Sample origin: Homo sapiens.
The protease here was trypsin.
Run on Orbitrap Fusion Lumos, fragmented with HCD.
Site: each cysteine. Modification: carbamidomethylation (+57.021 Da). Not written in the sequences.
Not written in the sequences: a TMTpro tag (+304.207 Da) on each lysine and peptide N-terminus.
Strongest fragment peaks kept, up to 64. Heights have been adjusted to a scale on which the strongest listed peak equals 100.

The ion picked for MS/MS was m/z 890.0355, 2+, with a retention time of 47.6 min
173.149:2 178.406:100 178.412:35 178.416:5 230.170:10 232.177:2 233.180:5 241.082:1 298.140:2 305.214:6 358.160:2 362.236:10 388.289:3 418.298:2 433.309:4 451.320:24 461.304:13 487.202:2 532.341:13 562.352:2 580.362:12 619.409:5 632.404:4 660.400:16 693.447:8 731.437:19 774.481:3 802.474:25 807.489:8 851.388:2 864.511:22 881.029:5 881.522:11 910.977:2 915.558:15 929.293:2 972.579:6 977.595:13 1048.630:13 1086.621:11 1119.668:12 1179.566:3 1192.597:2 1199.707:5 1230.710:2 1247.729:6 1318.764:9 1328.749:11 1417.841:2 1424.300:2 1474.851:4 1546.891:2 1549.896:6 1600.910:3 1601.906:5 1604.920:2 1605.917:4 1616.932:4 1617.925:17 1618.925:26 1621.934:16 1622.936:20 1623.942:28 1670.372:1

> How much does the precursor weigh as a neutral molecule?
1778.056 Da [(m/z − 1.00728) × 2].

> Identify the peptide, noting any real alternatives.
GVAQAALGNLEK 99%

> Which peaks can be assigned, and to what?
[(305.214, "tag ion"), (362.236, "b1"), (433.309, "a2"), (451.320, "y1"), (461.304, "b2"), (532.341, "b3"), (562.352, "y2-H2O"), (580.362, "y2"), (632.404, "a4"), (660.400, "b4"), (693.447, "y3"), (731.437, "b5"), (774.481, "a6"), (802.474, "b6"), (807.489, "y4"), (864.511, "y5"), (881.029, "parent-H2O 2+"), (881.522, "parent-NH3 2+"), (915.558, "b7"), (972.579, "b8"), (977.595, "y6"), (1048.630, "y7"), (1086.621, "b9"), (1119.668, "y8"), (1199.707, "b10"), (1230.710, "y9-NH3"), (1247.729, "y9"), (1318.764, "y10"), (1328.749, "b11"), (1417.841, "y11")]

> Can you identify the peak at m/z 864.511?
The annotation at m/z 864.511 is y5, which stands for the last 5 residues (GNLEK), charge 1+.

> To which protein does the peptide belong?
FK506-binding protein-like (FKBPL, Q9UIM3), residues 293 to 304.